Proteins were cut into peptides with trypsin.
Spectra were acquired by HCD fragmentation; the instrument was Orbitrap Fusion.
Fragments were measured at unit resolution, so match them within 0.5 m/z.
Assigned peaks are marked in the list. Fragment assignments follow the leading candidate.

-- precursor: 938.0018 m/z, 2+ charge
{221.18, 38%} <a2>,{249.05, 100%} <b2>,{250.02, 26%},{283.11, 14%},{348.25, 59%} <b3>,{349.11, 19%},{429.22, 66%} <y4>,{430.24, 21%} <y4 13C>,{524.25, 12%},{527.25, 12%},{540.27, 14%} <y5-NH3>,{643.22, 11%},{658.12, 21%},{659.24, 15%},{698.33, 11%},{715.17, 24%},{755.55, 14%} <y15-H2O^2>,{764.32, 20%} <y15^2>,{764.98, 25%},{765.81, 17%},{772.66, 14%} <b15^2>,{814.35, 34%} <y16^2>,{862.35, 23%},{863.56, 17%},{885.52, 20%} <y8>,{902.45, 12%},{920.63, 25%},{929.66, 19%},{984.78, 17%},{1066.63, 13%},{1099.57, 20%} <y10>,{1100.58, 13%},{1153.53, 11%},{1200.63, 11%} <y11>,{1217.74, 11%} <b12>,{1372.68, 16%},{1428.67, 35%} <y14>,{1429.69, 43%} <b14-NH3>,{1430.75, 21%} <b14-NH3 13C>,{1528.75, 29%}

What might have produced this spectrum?
#1 TFVVGGNTDVKVTQPGQK, probability 99%

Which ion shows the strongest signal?
The peak at m/z 249.05 is b2: the first 2 residues (TF), charge 1+.

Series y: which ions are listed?
y4, y8, y10, y11, y14, y15 and y16.

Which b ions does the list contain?
b2, b3, b12 and b15.

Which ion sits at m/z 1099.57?
The annotation at m/z 1099.57 is y10, which stands for the last 10 residues (DVKVTQPGQK), charge 1+.